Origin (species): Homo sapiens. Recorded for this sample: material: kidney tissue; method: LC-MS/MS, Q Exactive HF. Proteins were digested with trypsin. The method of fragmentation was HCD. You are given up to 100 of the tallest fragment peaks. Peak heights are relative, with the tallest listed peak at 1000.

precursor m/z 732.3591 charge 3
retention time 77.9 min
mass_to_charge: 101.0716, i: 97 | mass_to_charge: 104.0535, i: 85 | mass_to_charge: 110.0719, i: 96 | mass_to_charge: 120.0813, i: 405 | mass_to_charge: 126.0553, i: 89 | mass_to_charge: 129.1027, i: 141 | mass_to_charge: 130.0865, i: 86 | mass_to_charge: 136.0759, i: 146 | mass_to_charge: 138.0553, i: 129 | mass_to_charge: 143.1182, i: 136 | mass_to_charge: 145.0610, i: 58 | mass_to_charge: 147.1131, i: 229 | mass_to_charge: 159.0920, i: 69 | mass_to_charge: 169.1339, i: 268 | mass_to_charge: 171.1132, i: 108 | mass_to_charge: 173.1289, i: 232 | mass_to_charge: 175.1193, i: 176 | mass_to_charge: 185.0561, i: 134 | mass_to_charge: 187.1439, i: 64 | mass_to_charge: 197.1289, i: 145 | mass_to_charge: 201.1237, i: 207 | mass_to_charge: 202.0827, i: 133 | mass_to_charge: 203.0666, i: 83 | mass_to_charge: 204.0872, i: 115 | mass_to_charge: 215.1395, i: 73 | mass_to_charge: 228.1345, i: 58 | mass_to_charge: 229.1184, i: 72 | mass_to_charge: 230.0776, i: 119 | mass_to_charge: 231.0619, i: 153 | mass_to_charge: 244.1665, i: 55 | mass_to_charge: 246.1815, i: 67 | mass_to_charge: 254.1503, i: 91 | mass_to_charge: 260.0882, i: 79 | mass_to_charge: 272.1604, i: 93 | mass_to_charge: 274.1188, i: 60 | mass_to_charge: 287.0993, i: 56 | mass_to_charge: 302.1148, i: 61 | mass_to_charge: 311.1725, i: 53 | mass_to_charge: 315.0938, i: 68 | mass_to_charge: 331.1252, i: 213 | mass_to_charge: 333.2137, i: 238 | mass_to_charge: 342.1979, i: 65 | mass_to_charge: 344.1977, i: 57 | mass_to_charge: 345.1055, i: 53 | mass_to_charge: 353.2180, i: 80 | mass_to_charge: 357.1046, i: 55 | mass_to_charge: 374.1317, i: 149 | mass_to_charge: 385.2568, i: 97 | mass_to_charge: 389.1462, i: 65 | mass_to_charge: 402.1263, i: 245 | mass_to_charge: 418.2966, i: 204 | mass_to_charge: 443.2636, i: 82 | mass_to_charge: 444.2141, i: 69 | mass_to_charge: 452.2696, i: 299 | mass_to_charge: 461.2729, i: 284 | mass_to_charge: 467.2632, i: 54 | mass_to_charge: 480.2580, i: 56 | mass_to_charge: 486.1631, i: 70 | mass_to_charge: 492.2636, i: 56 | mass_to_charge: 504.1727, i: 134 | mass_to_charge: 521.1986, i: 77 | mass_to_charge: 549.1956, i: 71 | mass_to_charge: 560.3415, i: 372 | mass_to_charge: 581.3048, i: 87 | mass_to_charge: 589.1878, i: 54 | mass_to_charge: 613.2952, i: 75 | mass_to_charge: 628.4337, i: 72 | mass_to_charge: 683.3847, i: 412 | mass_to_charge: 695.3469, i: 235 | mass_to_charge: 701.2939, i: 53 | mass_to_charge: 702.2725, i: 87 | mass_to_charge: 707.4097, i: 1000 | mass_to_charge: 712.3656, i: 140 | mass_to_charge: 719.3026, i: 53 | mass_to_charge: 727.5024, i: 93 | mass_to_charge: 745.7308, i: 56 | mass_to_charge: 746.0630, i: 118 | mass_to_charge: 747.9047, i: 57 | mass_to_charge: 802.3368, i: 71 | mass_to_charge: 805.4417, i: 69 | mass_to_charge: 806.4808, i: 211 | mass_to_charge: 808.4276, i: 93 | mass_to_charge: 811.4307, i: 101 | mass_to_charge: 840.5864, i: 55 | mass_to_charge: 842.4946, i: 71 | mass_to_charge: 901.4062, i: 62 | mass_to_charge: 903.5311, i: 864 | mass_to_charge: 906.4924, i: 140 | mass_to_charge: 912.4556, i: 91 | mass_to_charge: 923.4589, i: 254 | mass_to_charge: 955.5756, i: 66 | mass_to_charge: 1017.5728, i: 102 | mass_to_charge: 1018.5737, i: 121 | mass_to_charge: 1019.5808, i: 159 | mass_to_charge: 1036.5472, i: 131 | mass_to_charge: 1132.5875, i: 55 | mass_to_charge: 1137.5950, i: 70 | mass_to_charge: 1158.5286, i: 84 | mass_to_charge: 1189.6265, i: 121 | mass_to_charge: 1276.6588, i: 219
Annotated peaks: y1 +K 147.1131 | y2 +V 246.1815 | y3 +S 333.2137 | y4 +Q 461.2729 | y5 +V 560.3415 | y6 +F 707.4097 | y7 +V 806.4808 | y8 +P 903.5311 | y8(2+) 452.2696 | y9 +N 1017.5728 | y11 +GD 1189.6265 | y12 +S 1276.6588 | b2 +DD 231.0619 | b3 +N 345.1055 | b4 +G 402.1263 | b5 +F 549.1956 | b7 +GL 719.3026 | y1-H2O 129.1027 | y1-NH3 130.0865 | y4-H2O 443.2636 | y5-NH3(2+) 272.1604 | b6-NH3 589.1878 | b7-H2O 701.2939 | b7-NH3 702.2725 | b8-H2O 802.3368 | b9-H2O 901.4062 | a2 203.0666 | a4 374.1317 | a5 521.1986 | GL-CO internal 143.1182 | SG internal 145.0610 | PV-CO internal 169.1339 | GL internal 171.1132 | TV-CO internal 173.1289 | LT-CO internal 187.1439 | PV internal 197.1289 | TV internal 201.1237 | DN-CO internal 202.0827 | LT internal 215.1395 | VQ internal 228.1345 | DN internal 230.0776 | SGD internal 260.0882 | DNG internal 287.0993 | NPV internal 311.1725 | PVF internal 344.1977 | Imm-Q 101.0716 | Imm-F 120.0813 | y9+i 1018.5737
First choice: DDNGFGLTVSGDNPVFVQSVK
Assignment confidence: near certain
Modifications: none | Precursor mass error: +0.6 ppm | Share of listed intensity explained: 60% | Source protein: Rho guanine nucleotide exchange factor 12 (ARHGEF12, Q9NZN5) | Residues: 78-98 | Taxon: Homo sapiens